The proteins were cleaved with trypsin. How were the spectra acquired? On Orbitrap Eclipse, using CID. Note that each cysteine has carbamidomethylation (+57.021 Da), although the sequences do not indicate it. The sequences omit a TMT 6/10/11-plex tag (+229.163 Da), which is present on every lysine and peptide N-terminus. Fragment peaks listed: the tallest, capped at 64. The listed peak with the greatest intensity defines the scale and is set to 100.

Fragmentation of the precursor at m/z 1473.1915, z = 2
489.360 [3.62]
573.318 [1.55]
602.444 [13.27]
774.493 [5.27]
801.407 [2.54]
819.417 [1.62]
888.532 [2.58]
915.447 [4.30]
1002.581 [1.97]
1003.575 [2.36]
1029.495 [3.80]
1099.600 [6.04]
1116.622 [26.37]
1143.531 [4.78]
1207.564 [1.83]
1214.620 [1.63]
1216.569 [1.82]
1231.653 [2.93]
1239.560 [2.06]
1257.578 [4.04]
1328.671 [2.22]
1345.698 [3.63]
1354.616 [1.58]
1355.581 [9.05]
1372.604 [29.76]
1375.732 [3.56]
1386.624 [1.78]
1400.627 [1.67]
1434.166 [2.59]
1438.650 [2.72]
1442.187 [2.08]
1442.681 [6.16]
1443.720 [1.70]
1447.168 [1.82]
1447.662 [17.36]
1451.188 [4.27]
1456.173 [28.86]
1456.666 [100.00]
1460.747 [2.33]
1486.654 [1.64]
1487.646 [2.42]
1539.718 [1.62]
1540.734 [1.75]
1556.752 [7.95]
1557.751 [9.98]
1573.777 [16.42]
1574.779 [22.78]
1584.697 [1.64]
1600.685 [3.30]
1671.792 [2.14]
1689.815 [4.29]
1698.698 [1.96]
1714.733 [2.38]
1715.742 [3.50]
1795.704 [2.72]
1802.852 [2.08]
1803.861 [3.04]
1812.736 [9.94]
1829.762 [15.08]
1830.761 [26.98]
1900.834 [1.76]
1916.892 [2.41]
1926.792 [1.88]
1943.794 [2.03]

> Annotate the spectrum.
[(489.360, "y2"), (602.444, "y3"), (774.493, "y5"), (888.532, "y6"), (1002.581, "y7"), (1116.622, "y8"), (1231.653, "y9"), (1345.698, "y10"), (1573.777, "y12"), (1802.852, "y14"), (1916.892, "y15"), (573.318, "b3"), (801.407, "b5"), (915.447, "b6"), (1029.495, "b7"), (1143.531, "b8"), (1257.578, "b9"), (1372.604, "b10"), (1486.654, "b11"), (1600.685, "b12"), (1714.733, "b13"), (1829.762, "b14"), (1943.794, "b15"), (1099.600, "y8-17"), (1214.620, "y9-17"), (1328.671, "y10-17"), (1556.752, "y12-17"), (1671.792, "y13-17"), (1239.560, "b9-18"), (1355.581, "b10-17"), (1812.736, "b14-17"), (1926.792, "b15-17"), (1487.646, "b11 iso1"), (1557.751, "y12-17 iso1"), (1574.779, "y12 iso1"), (1715.742, "b13 iso1"), (1803.861, "y14 iso1"), (1830.761, "b14 iso1")]

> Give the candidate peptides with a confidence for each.
TNQNNNNNNDNNNDNNNGDILK
Posterior probability: 99%

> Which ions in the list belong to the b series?
b3, b5, b6, b7, b8, b9, b10, b11, b12, b13, b14 and b15.

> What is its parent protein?
Kelch domain-containing protein, putative (PF3D7_1125700, Q8IIA7), residues 508 to 529.